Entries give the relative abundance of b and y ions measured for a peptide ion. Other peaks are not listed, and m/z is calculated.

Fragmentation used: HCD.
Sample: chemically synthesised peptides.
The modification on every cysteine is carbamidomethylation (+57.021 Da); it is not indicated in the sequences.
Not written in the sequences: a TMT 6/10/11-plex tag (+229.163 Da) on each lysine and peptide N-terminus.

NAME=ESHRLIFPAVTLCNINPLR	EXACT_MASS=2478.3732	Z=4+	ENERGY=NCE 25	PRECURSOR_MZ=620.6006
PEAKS
175.1190|70 "y1"; 193.1315|20 "y3++"
288.2030|10 "y2"; 306.6950|10 "y5++"
363.7165|20 "y6++"; 385.2558|310 "y3"
403.9029|20 "b8+++"; 427.5819|70 "b9+++"
443.7318|180 "y7++"; 460.6047|20 "b10+++"
483.2901|30 "b6++"; 494.2873|220 "b11+++"
499.2987|589 "y4"; 531.9820|30 "b12+++"
550.7977|70 "y9++"; 556.8243|130 "b7++"
585.3256|30 "b13+++"; 605.3507|30 "b8++"
612.3828|230 "y5"; 623.3398|50 "b14+++"
640.8693|679 "b9++"; 661.0345|120 "b15+++"
690.4035|909 "b10++"; 699.0488|20 "b16+++"
726.4257|410 "y6"; 740.9273|999 "b11++"
797.4694|519 "b12++"; 877.4847|140 "b13++"
886.4564|729 "y7"; 934.5062|380 "b14++"
991.0482|40 "b15++"; 999.5404|150 "y8"
1048.0696|30 "b16++"; 1100.5881|110 "y9"
END

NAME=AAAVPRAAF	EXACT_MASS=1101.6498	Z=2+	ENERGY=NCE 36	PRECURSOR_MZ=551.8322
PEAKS
166.0863|100 "y1"; 301.2073|140 "b1"
372.2444|110 "b2"; 398.2556|270 "b6++"
433.7741|50 "b7++"; 443.2816|480 "b3"
469.2927|80 "b8++"; 542.3500|999 "b4"
561.3143|190 "y5"; 639.4027|10 "b5"
660.3828|50 "y6"; 731.4199|100 "y7"
802.4570|220 "y8"
END

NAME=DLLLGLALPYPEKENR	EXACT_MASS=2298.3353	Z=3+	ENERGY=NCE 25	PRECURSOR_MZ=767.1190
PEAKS
175.1190|70 "y1"; 289.1619|240 "y2"
345.1971|90 "b1"; 388.2348|190 "y4++"
418.2045|10 "y3"; 458.2812|70 "b2"
501.2825|180 "y6++"; 571.3653|140 "b3"
582.8141|10 "y7++"; 631.3406|999 "y8++"
684.4493|140 "b4"; 687.8826|240 "y9++"
723.4011|120 "y10++"; 741.4708|300 "b5"
775.4623|10 "y4"; 779.9432|30 "y11++"
808.4539|200 "y12++"; 854.5549|140 "b6"
864.9959|150 "y13++"; 921.5380|90 "y14++"
925.5920|549 "b7"; 941.5764|30 "b13++"
978.0800|110 "y15++"; 1001.5577|190 "y6"
1006.0977|270 "b14++"; 1038.6760|430 "b8"
1063.1191|80 "b15++"; 1164.6211|60 "y7"
1261.6738|609 "y8"; 1298.7921|40 "b10"
1374.7579|30 "y9"; 1445.7950|20 "y10"
1524.8875|30 "b12"
END

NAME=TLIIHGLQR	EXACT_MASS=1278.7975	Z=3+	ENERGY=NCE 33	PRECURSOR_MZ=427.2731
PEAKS
175.1190|140 "y1"; 303.1775|40 "y2"
305.6746|639 "y5++"; 331.2179|110 "b1"
362.2166|50 "y6++"; 404.2681|70 "b5++"
416.2616|70 "y3"; 432.7789|110 "b6++"
444.3019|709 "b2"; 473.2831|959 "y4"
489.3209|10 "b7++"; 553.3502|10 "b8++"
557.3860|999 "b3"; 610.3420|579 "y5"
670.4701|410 "b4"; 723.4260|90 "y6"
END

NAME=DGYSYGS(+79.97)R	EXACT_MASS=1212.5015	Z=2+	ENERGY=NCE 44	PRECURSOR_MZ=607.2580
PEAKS
175.1190|559 "y1"; 345.1971|639 "b1"
402.2186|529 "b2"; 565.2819|799 "b3"
652.3140|999 "b4"; 815.3773|180 "b5"
872.3987|100 "b6"
END